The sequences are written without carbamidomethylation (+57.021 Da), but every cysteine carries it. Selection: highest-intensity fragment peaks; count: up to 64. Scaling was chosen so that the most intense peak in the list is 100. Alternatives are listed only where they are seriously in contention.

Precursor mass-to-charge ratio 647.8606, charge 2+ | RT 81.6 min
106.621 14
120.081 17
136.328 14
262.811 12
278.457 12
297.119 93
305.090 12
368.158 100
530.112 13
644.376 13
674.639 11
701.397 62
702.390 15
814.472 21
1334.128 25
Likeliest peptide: (-17.03)-QANALIGLLENR
Assignment confidence: highly likely
Lower-ranked matches: -
PTMs: cyclisation to pyroglutamate on the N-terminus; Mass error: +2.0 ppm; Matched intensity: 62%; Backbone bonds with an ion: 4 of 11; Taxon: Sordaria macrospora
Annotation: y5+ at 644.38, y6+ +G at 701.40, b3+ +(-17.03)-QAN at 297.12, b4+ +A at 368.16

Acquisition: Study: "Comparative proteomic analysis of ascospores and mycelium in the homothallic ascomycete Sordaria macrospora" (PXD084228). The specimen is from Sordaria macrospora. The sample: genotype: wild type; medium: SWG medium. The proteins were cleaved with trypsin. Acquisition details: instrument Q Exactive HF, fragmentation HCD.